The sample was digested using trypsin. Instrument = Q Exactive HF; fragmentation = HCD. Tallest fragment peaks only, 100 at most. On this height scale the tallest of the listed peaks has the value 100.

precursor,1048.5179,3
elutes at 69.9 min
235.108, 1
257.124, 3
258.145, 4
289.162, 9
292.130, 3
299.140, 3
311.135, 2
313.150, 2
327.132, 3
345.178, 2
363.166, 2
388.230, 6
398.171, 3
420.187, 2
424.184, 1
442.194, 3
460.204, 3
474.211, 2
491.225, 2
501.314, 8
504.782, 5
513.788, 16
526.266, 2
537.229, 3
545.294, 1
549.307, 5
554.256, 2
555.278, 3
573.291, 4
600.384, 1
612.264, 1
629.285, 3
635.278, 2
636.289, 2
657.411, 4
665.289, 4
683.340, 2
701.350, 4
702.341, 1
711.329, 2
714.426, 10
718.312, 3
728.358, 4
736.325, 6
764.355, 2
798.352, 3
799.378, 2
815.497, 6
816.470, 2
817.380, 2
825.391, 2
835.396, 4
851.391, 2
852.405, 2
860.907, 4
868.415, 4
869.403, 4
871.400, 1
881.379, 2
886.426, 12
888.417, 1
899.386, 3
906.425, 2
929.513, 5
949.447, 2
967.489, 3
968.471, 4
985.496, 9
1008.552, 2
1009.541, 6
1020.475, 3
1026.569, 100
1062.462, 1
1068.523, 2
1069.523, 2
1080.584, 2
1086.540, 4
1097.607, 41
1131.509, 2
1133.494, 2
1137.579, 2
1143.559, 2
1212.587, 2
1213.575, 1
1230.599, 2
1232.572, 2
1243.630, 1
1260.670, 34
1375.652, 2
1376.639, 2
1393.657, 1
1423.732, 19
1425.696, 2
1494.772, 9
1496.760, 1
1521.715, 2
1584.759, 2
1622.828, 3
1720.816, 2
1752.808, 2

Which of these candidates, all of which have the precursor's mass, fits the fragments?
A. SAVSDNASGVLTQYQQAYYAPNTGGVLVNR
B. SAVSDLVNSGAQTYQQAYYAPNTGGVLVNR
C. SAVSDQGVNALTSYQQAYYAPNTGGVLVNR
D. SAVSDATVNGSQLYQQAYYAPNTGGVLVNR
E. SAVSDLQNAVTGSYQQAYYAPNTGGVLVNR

The answer is E. Matched b and y fragment ions: 23 for A, 23 for B, 23 for C, 22 for D and 28 for E.

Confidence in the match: 0.99
Fragment ions: AY internal 235.108, QQ internal 257.124, b3 258.145, y2 289.162, YQ internal 292.130, YY-28 internal 299.140, PNT internal 313.150, YY internal 327.132, b4 345.178, QAY internal 363.166, y3 388.230, AYY internal 398.171, YQQ internal 420.187, b5-18 442.194, b5 460.204, YQQA internal 491.225, y4 501.314, y10-18^2 504.782, y10^2 513.788, PNTGGV internal 526.266, a6 545.294, y11^2 549.307, b6-18 555.278, b6 573.291, y5 600.384, y6 657.411, b7-18 683.340, b7 701.350, y7 714.426, b9-18 868.415, b9-17 869.403, b9 886.426, y9 929.513, b10-18 967.489, b10-17 968.471, b10 985.496, y10-18 1008.552, y10-17 1009.541, y10 1026.569, b11-18 1068.523, b11-17 1069.523, y11-17 1080.584, b11 1086.540, y11 1097.607, b12 1143.559, b13-18 1212.587, b13-17 1213.575, b13 1230.599, y12 1260.670, b14-18 1375.652, b14-17 1376.639, b14 1393.657, y13 1423.732, y14 1494.772, b15 1521.715, y15 1622.828, b17 1720.816